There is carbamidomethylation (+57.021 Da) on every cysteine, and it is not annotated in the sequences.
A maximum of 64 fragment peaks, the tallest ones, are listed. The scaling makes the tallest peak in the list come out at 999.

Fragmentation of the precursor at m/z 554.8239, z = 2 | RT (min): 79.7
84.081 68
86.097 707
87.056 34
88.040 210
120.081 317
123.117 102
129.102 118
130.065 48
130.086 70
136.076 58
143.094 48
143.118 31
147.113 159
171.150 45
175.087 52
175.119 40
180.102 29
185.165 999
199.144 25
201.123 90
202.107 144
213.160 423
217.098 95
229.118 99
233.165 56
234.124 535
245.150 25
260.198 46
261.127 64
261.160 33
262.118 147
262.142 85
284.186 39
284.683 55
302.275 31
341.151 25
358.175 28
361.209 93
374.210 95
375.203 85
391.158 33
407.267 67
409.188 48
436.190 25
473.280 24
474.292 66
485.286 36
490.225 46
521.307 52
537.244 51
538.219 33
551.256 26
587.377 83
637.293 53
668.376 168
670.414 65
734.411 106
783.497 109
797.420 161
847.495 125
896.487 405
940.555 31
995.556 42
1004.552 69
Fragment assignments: y1 147.113 | y2 260.198 | y3 407.267 | y4 521.307 | y4++ 261.160 | y5 668.376 | y6 797.420 | y7 896.487 | y8 995.556 | b2 213.160 | y1-H2O 129.102 | y1-NH3 130.086 | a2 185.165 | internal VV-CO 171.150 | internal VV 199.144 | internal VE-CO 201.123 | internal VE 229.118 | internal FNF 409.188 | imm. K-NH3 84.081 | imm. L/I 86.097 | imm. N 87.056 | imm. F 120.081
Plausible peptides:
1. LVVEFNFLK (very strong, 99%)
Modifications: none | Formula: C55H85N11O13 | Theoretical neutral mass: 1107.6328 Da | Intensity explained: 57% | Bonds covered: 8 of 8 | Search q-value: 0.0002 | Source protein: V-type proton ATPase subunit (Esi_0000_0121, D8LAZ9) | Species: Ectocarpus siliculosus | Precursor neutral mass: 1107.633 Da | Residues the ladder does not order: none
Probable co-eluting peptide: NFLM[+15.9949]LLVDK [z=2] - b2 262.118 | y2 262.142 | y3 361.209 | b3 375.203 | y4 474.292 | y5 587.377 | y6 734.411 | y7 847.495

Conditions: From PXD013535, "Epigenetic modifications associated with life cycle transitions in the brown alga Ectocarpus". The biological material was derived from Ectocarpus siliculosus. Experimental condition: strain: Ec32; material: histones from isolated nuclei; extract: acid-extracted histones, SDS-PAGE gel band, protease digest. The proteins had been digested by trypsin. Tandem mass spectra were obtained on Q Exactive HF-X by means of HCD fragmentation.